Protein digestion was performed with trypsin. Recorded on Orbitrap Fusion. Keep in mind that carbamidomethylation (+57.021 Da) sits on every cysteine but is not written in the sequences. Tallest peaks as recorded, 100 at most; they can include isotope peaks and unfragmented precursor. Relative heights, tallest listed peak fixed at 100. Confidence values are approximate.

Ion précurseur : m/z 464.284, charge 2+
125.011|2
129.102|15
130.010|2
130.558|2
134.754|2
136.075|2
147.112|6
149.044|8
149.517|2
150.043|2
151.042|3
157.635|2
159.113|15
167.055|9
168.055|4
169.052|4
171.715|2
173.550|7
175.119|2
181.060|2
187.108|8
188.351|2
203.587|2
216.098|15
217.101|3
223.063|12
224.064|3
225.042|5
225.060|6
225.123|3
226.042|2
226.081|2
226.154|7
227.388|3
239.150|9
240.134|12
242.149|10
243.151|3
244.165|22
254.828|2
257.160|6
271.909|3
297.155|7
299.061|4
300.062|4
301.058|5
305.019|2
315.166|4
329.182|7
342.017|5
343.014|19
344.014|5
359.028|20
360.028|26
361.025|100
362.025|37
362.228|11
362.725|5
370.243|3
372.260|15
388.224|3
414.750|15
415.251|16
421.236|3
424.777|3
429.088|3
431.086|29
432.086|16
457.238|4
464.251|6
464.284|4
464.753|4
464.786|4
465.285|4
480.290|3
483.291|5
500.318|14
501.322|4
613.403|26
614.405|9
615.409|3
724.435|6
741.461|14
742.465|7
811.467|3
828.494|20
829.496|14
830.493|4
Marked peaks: 147.112 y1; 244.165 y2; 372.260 y3; 500.318 y4; 613.403 y5; 741.461 y6; 828.494 y7; 414.750 y7 2+; 187.108 b2; 315.166 b3; 129.102 y1-H2O; 226.154 y2-H2O; 483.291 y4-NH3; 242.149 y4-NH3 2+; 724.435 y6-NH3; 362.725 y6-NH3 2+; 811.467 y7-NH3; 297.155 b3-H2O; 159.113 a2; 464.284 p 2+; 329.182 int. SQL; 370.243 int. LQK; 457.238 int. SQLQ; 464.786 p 2+ 13C; 465.285 p 2+ 13C2; 501.322 y4 13C; 614.405 y5 13C; 615.409 y5 13C2; 742.465 y6 13C; 829.496 y7 13C; 830.493 y7 13C2
Best candidate: VSQLQKPK (prob. 0.99)
Bond coverage: 7 of 7
Precursor neutral mass: 926.553 Da